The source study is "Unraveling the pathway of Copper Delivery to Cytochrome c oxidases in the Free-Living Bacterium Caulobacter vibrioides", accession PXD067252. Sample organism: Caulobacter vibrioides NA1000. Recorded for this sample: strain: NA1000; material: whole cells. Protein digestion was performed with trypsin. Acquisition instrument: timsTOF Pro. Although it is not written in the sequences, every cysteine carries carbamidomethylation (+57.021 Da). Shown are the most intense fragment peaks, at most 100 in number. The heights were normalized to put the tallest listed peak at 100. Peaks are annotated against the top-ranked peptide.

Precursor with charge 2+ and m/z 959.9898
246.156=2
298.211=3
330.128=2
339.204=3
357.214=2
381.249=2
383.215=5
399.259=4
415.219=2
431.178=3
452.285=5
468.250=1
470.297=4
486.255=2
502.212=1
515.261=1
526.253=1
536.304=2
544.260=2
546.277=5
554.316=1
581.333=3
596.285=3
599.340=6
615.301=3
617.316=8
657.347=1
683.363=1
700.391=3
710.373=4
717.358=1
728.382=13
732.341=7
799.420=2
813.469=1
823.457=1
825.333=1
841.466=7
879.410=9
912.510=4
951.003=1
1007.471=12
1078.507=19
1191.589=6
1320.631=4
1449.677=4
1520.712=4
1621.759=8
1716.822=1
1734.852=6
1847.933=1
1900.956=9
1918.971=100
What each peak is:
y2 +AR	246.16
y3 +H	383.22
y4 +Y	546.28
y5 +A	617.32
y6 +D	732.34
y7 +F	879.41
y8 +Q	1007.47
y9 +A	1078.51
y10 +I	1191.59
y11 +E	1320.63
y12 +E	1449.68
y13 +A	1520.71
y14 +T	1621.76
y15 +L	1734.85
y16 +L	1847.93
b3 +ALL	298.21
b4 +T	399.26
b5 +A	470.30
b6 +E	599.34
b7 +E	728.38
b8 +I	841.47
b9 +A	912.51
y15-H2O	1716.82
b4-H2O	381.25
b5-H2O	452.29
b6-H2O	581.33
b7-H2O	710.37
b8-H2O	823.46
a7	700.39
a8	813.47
precursor	1918.97
AEE internal	330.13
LTAE internal	415.22
TAEE internal	431.18
Likeliest peptide: ALLTAEEIAQFDAYHAR, probability 0.99
PTMs: none
Explained intensity: 87%
Bonds covered: 15 of 16
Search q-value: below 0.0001
Species: Caulobacter vibrioides
Precursor neutral mass: 1917.965 Da